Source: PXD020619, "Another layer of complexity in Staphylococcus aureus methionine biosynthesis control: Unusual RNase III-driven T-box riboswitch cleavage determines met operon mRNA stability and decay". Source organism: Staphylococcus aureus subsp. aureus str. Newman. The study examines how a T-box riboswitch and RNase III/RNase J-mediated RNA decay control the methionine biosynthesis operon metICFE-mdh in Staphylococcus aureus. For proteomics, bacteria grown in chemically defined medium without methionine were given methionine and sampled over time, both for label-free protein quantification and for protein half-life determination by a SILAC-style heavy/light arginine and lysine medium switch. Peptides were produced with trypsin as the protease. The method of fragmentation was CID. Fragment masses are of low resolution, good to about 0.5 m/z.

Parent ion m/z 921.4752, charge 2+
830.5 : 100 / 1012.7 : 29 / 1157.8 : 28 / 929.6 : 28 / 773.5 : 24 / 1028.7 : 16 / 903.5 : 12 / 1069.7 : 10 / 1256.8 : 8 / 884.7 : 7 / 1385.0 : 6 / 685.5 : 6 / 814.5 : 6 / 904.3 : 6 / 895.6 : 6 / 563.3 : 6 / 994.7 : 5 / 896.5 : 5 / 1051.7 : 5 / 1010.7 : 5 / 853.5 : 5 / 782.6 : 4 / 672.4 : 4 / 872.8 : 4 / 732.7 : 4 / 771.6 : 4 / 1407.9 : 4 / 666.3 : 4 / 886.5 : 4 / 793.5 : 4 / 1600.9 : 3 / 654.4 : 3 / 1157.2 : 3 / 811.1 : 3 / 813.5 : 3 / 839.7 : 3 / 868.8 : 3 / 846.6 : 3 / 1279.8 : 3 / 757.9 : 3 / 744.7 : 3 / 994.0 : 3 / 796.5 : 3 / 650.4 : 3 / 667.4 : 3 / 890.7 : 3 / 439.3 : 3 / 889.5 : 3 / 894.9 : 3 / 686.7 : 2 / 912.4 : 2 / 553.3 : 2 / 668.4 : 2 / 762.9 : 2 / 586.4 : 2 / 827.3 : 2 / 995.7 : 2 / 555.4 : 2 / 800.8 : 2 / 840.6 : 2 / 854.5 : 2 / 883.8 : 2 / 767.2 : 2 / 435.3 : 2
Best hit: LQSEQVEVVGPIQMER
Conf.: confident
Could also be: -
Chemical formula: C78H132N22O27S; Theoretical neutral mass: 1840.9353 Da; Bonds covered: 10 of 15; Precursor neutral mass: 1840.936 Da; Order taken from the database: L1-Q2, S3-E4, P11-I12, M14-R16
Fragment matches: y3 = 435.3; y4 = 563.3; y6 = 773.5; y7 = 830.5; y8 = 929.6; y9 = 1028.7; y10 = 1157.8; y11 = 1256.8; y12 = 1385.0; y14 = 1600.9; b5 = 586.4; b6 = 685.5; b7 = 814.5; b9 = 1012.7; b10 = 1069.7; b12 = 1279.8; b13 = 1407.9; y7-NH3 = 813.5; y9-H2O = 1010.7; b7-H2O = 796.5; b8-H2O = 895.6; b10-H2O = 1051.7; b6 isotope = 686.7